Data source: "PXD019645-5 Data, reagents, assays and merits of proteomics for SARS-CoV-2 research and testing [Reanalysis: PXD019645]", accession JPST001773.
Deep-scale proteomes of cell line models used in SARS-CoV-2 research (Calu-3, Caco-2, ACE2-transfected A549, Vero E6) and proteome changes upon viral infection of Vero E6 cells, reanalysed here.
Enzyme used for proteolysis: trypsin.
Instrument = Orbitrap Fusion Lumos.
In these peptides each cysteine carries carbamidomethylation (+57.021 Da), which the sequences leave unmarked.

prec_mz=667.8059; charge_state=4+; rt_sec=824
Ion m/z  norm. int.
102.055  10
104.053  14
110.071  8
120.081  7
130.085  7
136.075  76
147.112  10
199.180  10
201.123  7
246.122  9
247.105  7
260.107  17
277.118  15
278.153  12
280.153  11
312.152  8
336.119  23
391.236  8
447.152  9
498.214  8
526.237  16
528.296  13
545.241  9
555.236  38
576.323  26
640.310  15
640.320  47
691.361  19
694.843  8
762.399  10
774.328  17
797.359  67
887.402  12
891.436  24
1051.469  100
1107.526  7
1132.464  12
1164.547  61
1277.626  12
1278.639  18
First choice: M[+15.9949]VHNGIEYGDMQLICEAYHLMK (high, 99%)
Modifications: oxidation on M1 | Calculated monoisotopic mass: 2667.1954 Da | Bonds covered: 14 of 21 | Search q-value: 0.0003
Peaks accounted for: 102.06 -> E immonium, 104.05 -> M immonium, 110.07 -> H immonium, 130.09 -> y(1)-NH3, 136.08 -> Y immonium, 147.11 -> y(1), 260.11 -> int. MQ, 278.15 -> y(2), 336.12 -> int. YGD, 391.24 -> y(3), 498.21 -> b(4), 526.24 -> y(8)^2+, 528.30 -> y(4), 555.24 -> b(5), 691.36 -> y(5), 694.84 -> y(11)-NH3^2+, 762.40 -> y(6), 797.36 -> b(7), 891.44 -> y(7), 1051.47 -> y(8), 1132.46 -> b(10), 1164.55 -> y(9), 1277.63 -> y(10), 1278.64 -> y(10) M+1